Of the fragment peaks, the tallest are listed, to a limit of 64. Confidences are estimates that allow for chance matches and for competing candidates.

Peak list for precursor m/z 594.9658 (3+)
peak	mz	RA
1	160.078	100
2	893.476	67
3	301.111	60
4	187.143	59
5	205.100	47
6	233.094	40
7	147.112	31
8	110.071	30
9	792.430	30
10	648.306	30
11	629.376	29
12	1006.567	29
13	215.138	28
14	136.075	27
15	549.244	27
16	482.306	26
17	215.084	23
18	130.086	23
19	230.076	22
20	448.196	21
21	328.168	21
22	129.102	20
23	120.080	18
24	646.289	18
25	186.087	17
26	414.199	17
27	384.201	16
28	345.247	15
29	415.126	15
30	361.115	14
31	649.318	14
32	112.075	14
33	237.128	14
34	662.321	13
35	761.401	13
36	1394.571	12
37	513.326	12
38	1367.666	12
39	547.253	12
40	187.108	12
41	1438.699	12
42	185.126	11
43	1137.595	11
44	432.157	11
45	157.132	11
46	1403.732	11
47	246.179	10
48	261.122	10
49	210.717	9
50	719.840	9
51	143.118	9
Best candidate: MTIANDMLTYFHVVK - very high
Formula: C81H127N19O22S2
Calculated mass: 1781.8844 Da
Precursor mass error: -5.0 ppm
Share of listed intensity explained: 71%
Backbone bonds with an ion: 10 of 14
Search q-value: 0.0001
Observed mass: 1781.876 Da
Fragment annotation:
893.476,y_7
301.111,int. AND
187.143,int. TI-CO
205.100,a_2
233.094,b_2
147.112,y_1
110.071,imm. H
792.430,y_6
629.376,y_5
1006.567,y_8
215.138,int. TI
136.075,imm. Y
549.244,int. TYFH
482.306,y_4
215.084,b_2-H2O
130.086,y_1-NH3
230.076,int. ND
448.196,int. YFH
328.168,b_3-H2O
129.102,y_1-H2O
120.080,imm. F
646.289,b_6
186.087,int. AN
414.199,int. IAND
384.201,int. FHV
345.247,y_3
361.115,int. NDM
185.126,int. IA
1137.595,y_9
157.132,int. IA-CO
246.179,y_2
719.840,b_12++

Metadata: Proteolysis: trypsin. Instrument = Orbitrap Exploris 480; fragmentation = HCD.